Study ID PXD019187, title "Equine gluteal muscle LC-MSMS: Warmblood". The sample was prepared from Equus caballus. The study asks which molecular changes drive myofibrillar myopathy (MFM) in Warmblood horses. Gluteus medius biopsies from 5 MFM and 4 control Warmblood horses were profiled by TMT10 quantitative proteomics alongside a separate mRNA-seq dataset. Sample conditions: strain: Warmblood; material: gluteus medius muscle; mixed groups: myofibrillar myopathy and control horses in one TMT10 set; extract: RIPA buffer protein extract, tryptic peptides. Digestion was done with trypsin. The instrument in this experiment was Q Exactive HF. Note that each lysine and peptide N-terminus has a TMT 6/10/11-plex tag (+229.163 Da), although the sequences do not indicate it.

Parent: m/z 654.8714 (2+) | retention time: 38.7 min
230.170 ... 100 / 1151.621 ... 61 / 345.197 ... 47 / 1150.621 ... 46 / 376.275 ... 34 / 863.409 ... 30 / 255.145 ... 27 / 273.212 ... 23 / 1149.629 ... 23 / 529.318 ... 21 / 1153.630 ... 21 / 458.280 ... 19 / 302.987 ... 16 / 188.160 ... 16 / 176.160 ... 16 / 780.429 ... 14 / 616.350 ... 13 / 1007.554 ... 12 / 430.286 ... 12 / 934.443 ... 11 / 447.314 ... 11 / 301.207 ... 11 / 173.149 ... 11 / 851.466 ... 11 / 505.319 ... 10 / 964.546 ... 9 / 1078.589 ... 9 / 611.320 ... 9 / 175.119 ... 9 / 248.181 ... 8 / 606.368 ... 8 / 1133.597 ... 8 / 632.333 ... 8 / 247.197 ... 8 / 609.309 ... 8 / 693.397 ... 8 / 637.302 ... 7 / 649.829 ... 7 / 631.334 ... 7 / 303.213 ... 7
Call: DIASSTEK
Assignment confidence: 99%
Modified residues: only the fixed ones; Calculated mass: 1307.7338 Da; Mass error: -4.3 ppm; Matched intensity: 41%; Taxon: Equus caballus; Residues whose order the peaks leave open: none
Peaks accounted for:
376.275	y1
505.319	y2
606.368	y3
693.397	y4
780.429	y5
851.466	y6
964.546	y7
345.197	b1
458.280	b2
529.318	b3
616.350	b4
430.286	a2
230.170	cleaved tag